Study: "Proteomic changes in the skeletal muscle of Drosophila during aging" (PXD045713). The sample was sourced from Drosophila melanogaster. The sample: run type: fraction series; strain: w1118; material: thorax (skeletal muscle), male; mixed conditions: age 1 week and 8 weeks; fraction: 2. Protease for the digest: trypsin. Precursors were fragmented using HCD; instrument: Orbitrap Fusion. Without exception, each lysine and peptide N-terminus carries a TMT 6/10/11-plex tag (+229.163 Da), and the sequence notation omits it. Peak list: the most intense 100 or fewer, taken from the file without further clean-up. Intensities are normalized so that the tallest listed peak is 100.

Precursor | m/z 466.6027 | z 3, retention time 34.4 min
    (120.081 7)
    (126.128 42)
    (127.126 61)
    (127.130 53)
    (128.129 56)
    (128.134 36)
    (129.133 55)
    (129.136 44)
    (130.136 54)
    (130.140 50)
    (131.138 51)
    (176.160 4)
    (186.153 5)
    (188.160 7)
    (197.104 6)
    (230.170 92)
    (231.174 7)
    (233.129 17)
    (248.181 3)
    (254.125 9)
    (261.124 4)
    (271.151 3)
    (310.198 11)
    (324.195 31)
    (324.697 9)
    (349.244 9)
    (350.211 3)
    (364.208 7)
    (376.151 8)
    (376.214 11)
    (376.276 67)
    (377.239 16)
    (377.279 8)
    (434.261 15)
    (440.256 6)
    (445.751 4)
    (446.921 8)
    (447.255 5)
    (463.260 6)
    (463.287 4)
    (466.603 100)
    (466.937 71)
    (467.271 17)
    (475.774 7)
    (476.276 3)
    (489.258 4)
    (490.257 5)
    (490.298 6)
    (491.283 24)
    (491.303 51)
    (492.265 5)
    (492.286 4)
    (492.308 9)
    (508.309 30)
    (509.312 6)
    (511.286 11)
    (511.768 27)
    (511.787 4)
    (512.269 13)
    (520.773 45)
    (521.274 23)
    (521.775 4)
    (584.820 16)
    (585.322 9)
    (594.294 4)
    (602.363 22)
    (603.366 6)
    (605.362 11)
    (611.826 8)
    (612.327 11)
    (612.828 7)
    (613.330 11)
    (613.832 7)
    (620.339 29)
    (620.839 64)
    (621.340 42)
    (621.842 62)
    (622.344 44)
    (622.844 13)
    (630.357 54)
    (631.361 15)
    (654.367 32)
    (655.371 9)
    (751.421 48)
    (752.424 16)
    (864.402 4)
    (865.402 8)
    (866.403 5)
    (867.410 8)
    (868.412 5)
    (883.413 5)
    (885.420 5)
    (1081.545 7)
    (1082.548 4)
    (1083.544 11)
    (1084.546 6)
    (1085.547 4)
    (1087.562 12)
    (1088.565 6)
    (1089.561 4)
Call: FGGRPYDK, confident
Error: -0.4 ppm
Bond coverage: 7 of 7
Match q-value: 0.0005
Protein: Fatty acid desaturase (Desat1, Q9U972)
Precursor neutral mass: 1396.786 Da
Stretches of unproven order: none
Identified fragments:
mz,ion
466.603,prec+++
230.170,intact tag
466.937,prec+++ M+1
376.276,y(1)
127.126,tag reporter
128.129,tag reporter
129.133,tag reporter
130.136,tag reporter
630.357,b(4)-NH3
127.130,tag reporter
131.138,tag reporter
491.303,y(2)
130.140,tag reporter
751.421,y(4)
129.136,tag reporter
126.128,tag reporter
128.134,tag reporter
654.367,y(3)
324.195,b(4)++
511.768,b(7)++
491.283,b(3)
233.129,PY-CO internal
467.271,prec+++ M+2
752.424,y(4) M+1
377.239,b(1)
434.261,b(2)
631.361,b(4)-NH3 M+1
512.269,b(7)++ M+1
511.286,y(7)++
376.214,y(4)++
492.308,y(2) M+1
655.371,y(3) M+1
324.697,b(4)++ M+1
349.244,a(1)
377.279,y(1) M+1
376.151,PYD internal
364.208,b(5)-NH3++
120.081,imm. F
231.174,intact tag M+1
492.286,b(3) M+1
463.287,a(3)
511.787,y(7)++ M+1
261.124,PY internal
445.751,y(5)-NH3++
271.151,GGR internal